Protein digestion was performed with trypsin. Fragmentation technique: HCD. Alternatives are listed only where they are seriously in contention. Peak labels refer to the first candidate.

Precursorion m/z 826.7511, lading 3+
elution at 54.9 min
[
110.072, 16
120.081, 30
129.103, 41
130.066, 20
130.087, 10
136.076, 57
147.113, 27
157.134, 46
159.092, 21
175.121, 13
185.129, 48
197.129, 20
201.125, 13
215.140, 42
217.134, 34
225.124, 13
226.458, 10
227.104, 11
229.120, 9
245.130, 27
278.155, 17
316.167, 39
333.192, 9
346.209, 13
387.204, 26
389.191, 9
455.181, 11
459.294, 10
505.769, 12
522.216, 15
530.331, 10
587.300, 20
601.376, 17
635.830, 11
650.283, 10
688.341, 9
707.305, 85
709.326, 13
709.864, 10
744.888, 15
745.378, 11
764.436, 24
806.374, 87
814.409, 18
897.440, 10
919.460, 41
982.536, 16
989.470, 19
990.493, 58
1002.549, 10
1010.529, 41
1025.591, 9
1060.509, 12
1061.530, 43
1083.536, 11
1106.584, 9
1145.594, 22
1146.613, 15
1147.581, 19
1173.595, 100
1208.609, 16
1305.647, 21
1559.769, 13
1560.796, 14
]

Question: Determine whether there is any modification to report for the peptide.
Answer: Modifications to report: none.

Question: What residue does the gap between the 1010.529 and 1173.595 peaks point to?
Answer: Subtraction gives 163.066, which matches the residue mass of tyrosine (Y) (163.063).

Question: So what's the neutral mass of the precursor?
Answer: Neutral mass: 2477.231 Da; formula: (m/z − 1.00728) × 3.

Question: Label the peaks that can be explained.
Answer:
- 120.081: immonium F
- 129.103: y1-H2O
- 130.087: y1-NH3
- 136.076: immonium Y
- 147.113: y1
- 157.134: a2
- 185.129: b2
- 197.129: int(PV)
- 217.134: int(PF-CO)
- 245.130: int(PF)
- 278.155: y2
- 316.167: int(PFA)
- 387.204: int(PFAA)
- 389.191: y3-H2O
- 505.769: b9^2
- 522.216: y4
- 587.300: b10^2
- 635.830: b11^2
- 650.283: y5
- 707.305: y6
- 744.888: b13^2
- 806.374: y7
- 814.409: b7
- 919.460: y8
- 982.536: a9
- 990.493: y9
- 1010.529: b9
- 1061.530: y10
- 1145.594: a10
- 1173.595: b10
- 1208.609: y11
- 1305.647: y12
- 1559.769: b14

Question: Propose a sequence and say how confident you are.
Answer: LAEESQRPVYPFAAIVGQDEMK
Confidence: 99%

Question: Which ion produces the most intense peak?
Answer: The signal at m/z 1173.595 corresponds to b10, namely the first 10 residues (LAEESQRPVY), charge 1+.

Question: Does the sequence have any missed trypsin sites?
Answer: It has none.

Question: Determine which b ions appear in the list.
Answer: b2, b7, b9, b10, b11, b13 and b14.